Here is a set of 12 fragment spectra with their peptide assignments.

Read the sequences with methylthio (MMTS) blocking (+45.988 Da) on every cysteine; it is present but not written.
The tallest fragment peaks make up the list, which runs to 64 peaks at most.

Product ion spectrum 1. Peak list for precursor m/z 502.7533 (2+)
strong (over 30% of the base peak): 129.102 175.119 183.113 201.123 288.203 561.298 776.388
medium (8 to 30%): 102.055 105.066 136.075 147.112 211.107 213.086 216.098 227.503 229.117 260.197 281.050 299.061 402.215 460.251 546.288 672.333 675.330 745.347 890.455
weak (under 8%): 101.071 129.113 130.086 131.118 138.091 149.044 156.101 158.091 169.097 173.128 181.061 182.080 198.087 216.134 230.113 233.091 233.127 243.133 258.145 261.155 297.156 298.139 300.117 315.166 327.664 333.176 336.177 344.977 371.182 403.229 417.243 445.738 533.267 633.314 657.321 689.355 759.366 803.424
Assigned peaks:
101.07 immonium Q
102.06 a1
129.11 immonium R
158.09 y1-NH3
175.12 y1
198.09 int SQ-H2O
201.12 a2
211.11 b2-H2O
216.10 int SQ
229.12 b2
230.11 int QT
288.20 y2
297.16 int VSQ-H2O
298.14 b3-H2O
315.17 int VSQ
336.18 y6-H2O^2
403.23 y3
460.25 y4
561.30 y5
672.33 y6-NH3
689.36 y6
759.37 y7-NH3
776.39 y7
Call: EVSQTGDLR
Est. probability: 0.99
Molecular formula: C40H69N13O17
Mass error: -1.4 ppm
Cleavages seen: 7 of 8
Protein: Alpha-aminoadipic semialdehyde synthase, mitochondrial (AASS, Q9UDR5)
Organism: Homo sapiens
Precursor neutral mass: 1003.492 Da

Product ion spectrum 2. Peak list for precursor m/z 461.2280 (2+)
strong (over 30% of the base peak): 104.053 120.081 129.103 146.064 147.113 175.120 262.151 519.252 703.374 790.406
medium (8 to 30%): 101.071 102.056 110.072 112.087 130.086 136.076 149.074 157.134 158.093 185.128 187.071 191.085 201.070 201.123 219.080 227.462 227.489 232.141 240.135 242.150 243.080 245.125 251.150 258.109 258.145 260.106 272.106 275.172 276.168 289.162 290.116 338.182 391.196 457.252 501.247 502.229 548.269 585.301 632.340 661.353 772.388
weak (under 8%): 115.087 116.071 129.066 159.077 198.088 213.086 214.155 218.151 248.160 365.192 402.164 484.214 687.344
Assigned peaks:
101.07 immonium Q
102.06 immonium E
104.05 immonium M
112.09 immonium R-NH3
157.13 int AL-CO
158.09 y1-NH3
159.08 int SA
175.12 y1
185.13 int AL
191.09 a2
201.07 b2-H2O
214.16 int LQ-CO
219.08 b2
242.15 int LQ
245.13 y2-NH3
258.11 int QE
262.15 y2
272.11 b3-H2O
290.12 b3
391.20 y3
501.25 y4-H2O
502.23 y4-NH3
519.25 y4
632.34 y5
703.37 y6
772.39 y7-H2O
790.41 y7
Call: MSALQESR
Est. probability: 0.99
Molecular formula: C36H64N12O14S
Mass error: +3.1 ppm
Cleavages seen: 7 of 7
Precursor neutral mass: 920.441 Da

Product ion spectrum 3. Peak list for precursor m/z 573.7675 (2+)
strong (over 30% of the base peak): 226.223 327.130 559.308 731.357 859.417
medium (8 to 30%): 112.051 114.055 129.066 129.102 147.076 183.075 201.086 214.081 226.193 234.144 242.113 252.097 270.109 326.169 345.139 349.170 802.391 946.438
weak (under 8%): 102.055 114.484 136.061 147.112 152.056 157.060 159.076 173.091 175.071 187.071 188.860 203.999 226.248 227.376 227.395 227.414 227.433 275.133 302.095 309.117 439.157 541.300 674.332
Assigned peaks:
114.06 b1
129.07 int GA
129.10 y1-H2O
147.08 int SS-CO
147.11 y1
157.06 int SS-H2O
173.09 a2
175.07 int SS
183.08 b2-H2O
201.09 b2
234.14 y2
270.11 b3-H2O
326.17 int DPL
327.13 b4-H2O
345.14 b4
349.17 y3
541.30 y5-H2O
559.31 y5
674.33 y6
731.36 y7
802.39 y8
859.42 y9
946.44 y10
Call: [+42.0106]-ASSGAGDPLDSK
Est. probability: 0.99
Molecular formula: C46H75N13O21
Mass error: +0.3 ppm
Cleavages seen: 10 of 11
Protein: Cytochrome c oxidase assembly factor 3 homolog, mitochondrial (COA3, Q9Y2R0)
Organism: Homo sapiens
Precursor neutral mass: 1145.520 Da

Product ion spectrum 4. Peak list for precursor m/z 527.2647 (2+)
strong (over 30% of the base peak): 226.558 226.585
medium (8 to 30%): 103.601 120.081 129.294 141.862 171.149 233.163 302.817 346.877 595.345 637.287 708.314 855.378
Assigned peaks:
120.08 immonium F
171.15 a2
637.29 y5
708.31 y6
855.38 y7
Call: VVFAELACR
Est. probability: 0.90
Molecular formula: C46H76N12O12S2
Mass error: +0.1 ppm
Cleavages seen: 3 of 8
Protein: ATP-binding cassette sub-family F member 1 (ABCF1, Q8NE71)
Organism: Homo sapiens
Precursor neutral mass: 1052.515 Da

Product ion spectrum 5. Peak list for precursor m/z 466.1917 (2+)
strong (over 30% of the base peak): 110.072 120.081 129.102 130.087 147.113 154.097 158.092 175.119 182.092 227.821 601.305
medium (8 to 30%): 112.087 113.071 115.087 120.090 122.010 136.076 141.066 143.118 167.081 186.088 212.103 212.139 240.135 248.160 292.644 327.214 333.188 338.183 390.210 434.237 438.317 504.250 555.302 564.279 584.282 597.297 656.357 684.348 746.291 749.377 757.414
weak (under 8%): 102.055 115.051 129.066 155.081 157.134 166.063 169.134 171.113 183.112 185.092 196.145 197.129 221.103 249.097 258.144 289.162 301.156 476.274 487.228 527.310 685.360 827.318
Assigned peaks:
112.09 immonium R-NH3
136.08 immonium Y
158.09 a2
175.12 y1
186.09 b2
333.19 y3
434.24 y4
597.30 y5
746.29 y6
Call: NACYTGTR
Est. probability: 0.99
Molecular formula: C36H58N12O13S2
Mass error: +0.1 ppm
Cleavages seen: 5 of 7
Protein: Plexin-B2 (PLXNB2, O15031)
Organism: Homo sapiens
Precursor neutral mass: 930.369 Da

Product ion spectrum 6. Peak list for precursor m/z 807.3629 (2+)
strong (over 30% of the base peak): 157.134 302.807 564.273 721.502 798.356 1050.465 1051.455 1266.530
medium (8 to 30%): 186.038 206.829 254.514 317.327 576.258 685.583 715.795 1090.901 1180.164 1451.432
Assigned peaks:
157.13 a2
564.27 b5
576.26 y10^2
798.36 prec-H2O^2
1050.47 y9
1051.46 b9
1266.53 y11
Call: AIYDTPCIQAESEK
Est. probability: 0.90
Molecular formula: C68H108N16O25S2
Mass error: -0.0 ppm
Cleavages seen: 4 of 13
Protein: 26S proteasome non-ATPase regulatory subunit 12 (PSMD12, O00232)
Organism: Homo sapiens
Precursor neutral mass: 1612.711 Da

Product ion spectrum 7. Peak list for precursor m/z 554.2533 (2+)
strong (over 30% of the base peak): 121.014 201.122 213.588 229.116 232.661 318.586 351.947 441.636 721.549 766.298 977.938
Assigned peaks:
201.12 a2
229.12 b2
766.30 y6
Call: DLLPVMCDR
Est. probability: 0.90
Molecular formula: C45H78N12O14S3
Mass error: -0.2 ppm
Cleavages seen: 2 of 8
Protein: Ubiquitin carboxyl-terminal hydrolase 7 (USP7, Q93009)
Organism: Homo sapiens
Precursor neutral mass: 1106.492 Da

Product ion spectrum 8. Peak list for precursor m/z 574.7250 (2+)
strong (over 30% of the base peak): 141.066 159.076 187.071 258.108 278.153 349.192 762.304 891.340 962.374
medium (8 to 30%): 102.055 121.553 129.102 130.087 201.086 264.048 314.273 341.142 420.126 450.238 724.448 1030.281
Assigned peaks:
102.06 immonium E
129.10 y1-H2O
130.09 y1-NH3
159.08 a2
187.07 b2
201.09 int AE
258.11 b3
278.15 y2
349.19 y3
450.24 y4
762.30 y6
891.34 y7
962.37 y8
Call: ADAECYTAMK
Est. probability: 0.99
Molecular formula: C46H73N11O17S3
Mass error: +0.6 ppm
Cleavages seen: 6 of 9
Protein: Erlin-2 (ERLIN2, O94905)
Organism: Homo sapiens
Precursor neutral mass: 1147.435 Da

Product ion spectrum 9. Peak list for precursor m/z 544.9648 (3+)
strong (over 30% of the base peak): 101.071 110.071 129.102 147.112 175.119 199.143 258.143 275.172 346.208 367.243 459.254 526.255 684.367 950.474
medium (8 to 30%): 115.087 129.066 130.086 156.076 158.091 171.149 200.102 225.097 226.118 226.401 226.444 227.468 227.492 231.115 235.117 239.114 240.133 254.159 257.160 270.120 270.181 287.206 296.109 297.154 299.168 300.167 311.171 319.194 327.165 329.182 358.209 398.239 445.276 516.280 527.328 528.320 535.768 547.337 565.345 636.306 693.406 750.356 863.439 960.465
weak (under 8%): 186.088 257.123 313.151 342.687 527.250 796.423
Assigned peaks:
101.07 immonium Q
129.10 y1-H2O
130.09 y1-NH3
147.11 y1
175.12 b3-H2O^2
254.16 b2
257.16 y2-H2O
258.14 y2-NH3
275.17 y2
313.15 int QPS
327.17 int PTQ
342.69 y6^2
367.24 b3
459.25 y4
526.26 y9-NH3^2
547.34 b5-H2O
565.35 b5
684.37 y6
693.41 b6
Call: RPLPTQQQPQPSQK
Est. probability: 0.99
Molecular formula: C70H117N23O22
Mass error: -1.1 ppm
Cleavages seen: 8 of 13
Protein: CXXC-type zinc finger protein 1 (CXXC1, Q9P0U4)
Organism: Homo sapiens
Precursor neutral mass: 1631.873 Da

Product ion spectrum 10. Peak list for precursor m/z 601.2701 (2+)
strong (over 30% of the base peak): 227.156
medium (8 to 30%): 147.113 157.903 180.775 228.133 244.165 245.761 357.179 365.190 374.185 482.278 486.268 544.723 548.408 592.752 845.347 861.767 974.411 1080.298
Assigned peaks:
147.11 y1
228.13 b2
244.17 y2
357.18 b3
482.28 y4
544.72 y9^2
592.75 prec-NH3^2
974.41 y8
Call: LNECVDHTPK
Est. probability: 0.99
Molecular formula: C49H80N14O17S2
Mass error: -0.9 ppm
Cleavages seen: 6 of 9
Protein: Glutathione S-transferase omega-1 (GSTO1, P78417)
Organism: Homo sapiens
Precursor neutral mass: 1200.526 Da

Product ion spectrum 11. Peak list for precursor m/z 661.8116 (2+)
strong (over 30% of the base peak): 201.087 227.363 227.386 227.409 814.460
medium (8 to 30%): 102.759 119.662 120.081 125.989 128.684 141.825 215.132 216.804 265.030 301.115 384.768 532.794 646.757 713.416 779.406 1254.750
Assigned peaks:
265.03 b2
713.42 y6
814.46 y7
Call: DCMLTNPELLK
Est. probability: 0.90
Molecular formula: C55H95N13O18S3
Mass error: +0.5 ppm
Cleavages seen: 3 of 10
Protein: Gamma-tubulin complex component 2 (TUBGCP2, Q9BSJ2)
Organism: Homo sapiens
Precursor neutral mass: 1321.609 Da

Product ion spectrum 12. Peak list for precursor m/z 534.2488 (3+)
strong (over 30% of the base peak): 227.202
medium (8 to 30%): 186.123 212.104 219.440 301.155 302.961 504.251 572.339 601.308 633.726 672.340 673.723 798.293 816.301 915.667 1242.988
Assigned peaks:
301.16 y6^2
504.25 y5
601.31 y6
672.34 y7
798.29 b7-H2O
Call: SNIHCNTIAPNAGSR
Est. probability: 0.90
Molecular formula: C63H105N23O22S2
Mass error: -0.0 ppm
Cleavages seen: 3 of 14
Protein: Peroxisomal multifunctional enzyme type 2 (HSD17B4, P51659)
Organism: Homo sapiens
Precursor neutral mass: 1599.725 Da

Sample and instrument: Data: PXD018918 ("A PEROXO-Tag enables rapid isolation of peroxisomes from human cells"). Derived from Homo sapiens. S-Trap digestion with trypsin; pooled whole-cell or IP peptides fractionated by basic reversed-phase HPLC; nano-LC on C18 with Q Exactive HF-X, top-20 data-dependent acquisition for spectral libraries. Digestion was done with trypsin. Instrument: Q Exactive HF-X.